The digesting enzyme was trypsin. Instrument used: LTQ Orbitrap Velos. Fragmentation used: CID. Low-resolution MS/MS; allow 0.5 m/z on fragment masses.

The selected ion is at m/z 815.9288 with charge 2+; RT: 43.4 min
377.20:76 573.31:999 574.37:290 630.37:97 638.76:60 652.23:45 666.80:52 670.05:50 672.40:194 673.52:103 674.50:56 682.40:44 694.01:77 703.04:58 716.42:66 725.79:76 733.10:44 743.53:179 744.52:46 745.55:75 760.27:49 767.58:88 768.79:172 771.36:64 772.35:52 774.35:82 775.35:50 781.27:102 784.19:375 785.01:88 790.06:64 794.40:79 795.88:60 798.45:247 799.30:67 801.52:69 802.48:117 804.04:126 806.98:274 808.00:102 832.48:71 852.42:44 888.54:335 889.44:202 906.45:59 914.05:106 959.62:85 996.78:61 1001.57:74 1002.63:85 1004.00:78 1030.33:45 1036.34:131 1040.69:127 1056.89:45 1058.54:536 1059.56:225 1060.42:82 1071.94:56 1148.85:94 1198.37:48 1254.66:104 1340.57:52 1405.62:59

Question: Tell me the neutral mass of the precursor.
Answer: (m/z − 1.00728) × 2 = 1629.843 Da.

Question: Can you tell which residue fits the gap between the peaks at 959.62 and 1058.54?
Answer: Observed 98.92, residue mass 99.07, matched to valine (V).

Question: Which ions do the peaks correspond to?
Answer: 377.20 [y3]; 573.31 [y5]; 574.37 [y5 isotope]; 630.37 [b6]; 672.40 [y6]; 673.52 [y6 isotope]; 703.04 [y13++]; 743.53 [b7]; 744.52 [b7 isotope]; 801.52 [y7]; 802.48 [a8]; 806.98 [parent-H2O++]; 888.54 [y8]; 889.44 [y8 isotope]; 959.62 [b9]; 1001.57 [y9]; 1040.69 [b10-H2O]; 1058.54 [b10]; 1059.56 [b10 isotope]; 1254.66 [b12]

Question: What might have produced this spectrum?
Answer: LLGAQM(ox)ISEVPVSDR (prob. 0.99)

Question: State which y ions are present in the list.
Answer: y3, y5, y6, y7, y8, y9 and y13.

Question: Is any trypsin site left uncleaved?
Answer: The peptide contains none.